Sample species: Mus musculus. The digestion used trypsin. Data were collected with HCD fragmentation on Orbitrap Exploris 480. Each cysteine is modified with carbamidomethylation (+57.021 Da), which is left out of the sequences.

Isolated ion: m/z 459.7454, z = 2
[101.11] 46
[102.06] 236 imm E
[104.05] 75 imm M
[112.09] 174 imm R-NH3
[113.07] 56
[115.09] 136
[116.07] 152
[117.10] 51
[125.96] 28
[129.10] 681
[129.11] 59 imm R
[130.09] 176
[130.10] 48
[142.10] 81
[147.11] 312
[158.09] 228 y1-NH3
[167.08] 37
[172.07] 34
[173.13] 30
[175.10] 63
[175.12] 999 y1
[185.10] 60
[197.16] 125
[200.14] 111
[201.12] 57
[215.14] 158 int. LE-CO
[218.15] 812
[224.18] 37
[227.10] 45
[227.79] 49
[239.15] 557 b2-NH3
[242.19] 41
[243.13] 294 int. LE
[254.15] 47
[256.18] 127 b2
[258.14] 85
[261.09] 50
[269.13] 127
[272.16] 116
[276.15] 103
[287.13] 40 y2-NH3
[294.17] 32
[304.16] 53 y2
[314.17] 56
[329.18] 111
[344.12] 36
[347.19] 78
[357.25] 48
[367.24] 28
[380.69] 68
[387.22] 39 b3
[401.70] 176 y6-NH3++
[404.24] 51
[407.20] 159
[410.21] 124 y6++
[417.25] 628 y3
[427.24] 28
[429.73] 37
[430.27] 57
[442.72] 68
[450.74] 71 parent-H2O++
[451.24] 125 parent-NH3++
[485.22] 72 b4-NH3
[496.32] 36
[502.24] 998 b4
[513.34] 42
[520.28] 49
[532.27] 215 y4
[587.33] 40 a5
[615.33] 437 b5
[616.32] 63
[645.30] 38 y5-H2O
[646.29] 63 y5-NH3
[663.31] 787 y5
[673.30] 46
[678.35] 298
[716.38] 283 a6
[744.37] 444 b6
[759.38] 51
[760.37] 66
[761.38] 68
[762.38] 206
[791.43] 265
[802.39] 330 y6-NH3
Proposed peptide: VRMDLER (99%)
Elemental formula: C37H67N13O12S
Theoretical neutral mass: 917.4753 Da
Share of listed intensity explained: 57%
Cleavages seen: 6 of 6
Order not shown by the fragments: none
Probably mixed in: KLSAIMEK/2 at m/z 460.27, with y1 147.11, b2 242.19, y2 276.15, y3 407.20, y4 520.28, y6 678.35, y7 791.43